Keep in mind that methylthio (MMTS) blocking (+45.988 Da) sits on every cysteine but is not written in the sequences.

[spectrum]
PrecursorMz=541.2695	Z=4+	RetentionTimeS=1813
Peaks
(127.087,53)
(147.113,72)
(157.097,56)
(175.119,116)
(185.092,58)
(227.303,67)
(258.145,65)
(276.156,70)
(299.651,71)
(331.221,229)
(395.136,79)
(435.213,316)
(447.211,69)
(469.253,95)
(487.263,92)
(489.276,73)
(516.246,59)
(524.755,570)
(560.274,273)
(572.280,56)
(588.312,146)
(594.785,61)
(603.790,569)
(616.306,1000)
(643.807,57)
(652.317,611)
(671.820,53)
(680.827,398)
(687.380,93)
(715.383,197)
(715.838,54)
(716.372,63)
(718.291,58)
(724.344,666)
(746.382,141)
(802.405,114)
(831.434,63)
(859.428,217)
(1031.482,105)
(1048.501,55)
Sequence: RQTTEVSGPSAPTSSETDRR
Match confidence: good, 90%
Chemical formula: C85H144N30O36 | Calculated monoisotopic mass: 2161.0360 Da | Precursor mass error: +6.0 ppm | Backbone bonds with an ion: 10 of 19 | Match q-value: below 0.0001 | Residues whose order the peaks leave open: R1-T4, P12-D18
Annotation: 157.097 (internal PS-CO), 175.119 (y1), 185.092 (internal PS), 299.651 (b5-H2O^2+), 331.221 (y2), 435.213 (y12^3+), 469.253 (b4-H2O), 487.263 (b4), 524.755 (y9^2+), 560.274 (y10^2+), 588.312 (a5), 594.785 (y11-H2O^2+), 603.790 (y11^2+), 616.306 (b5), 643.807 (y12-NH3^2+), 652.317 (y12^2+), 671.820 (y13-H2O^2+), 680.827 (y13^2+), 724.344 (y14^2+), 802.405 (b7), 831.434 (a8), 859.428 (b8), 1031.482 (y9-NH3), 1048.501 (y9)

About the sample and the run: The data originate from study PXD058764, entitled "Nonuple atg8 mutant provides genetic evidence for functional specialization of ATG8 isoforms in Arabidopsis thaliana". Sample origin: Arabidopsis thaliana. Conditions of this sample: strain: Col-0; material: seedlings, 7-day-old; extract: streptavidin pull-down of biotinylated proteins, on-bead trypsin digest. Proteolytic enzyme: trypsin. Acquisition: HCD on Orbitrap Exploris 480.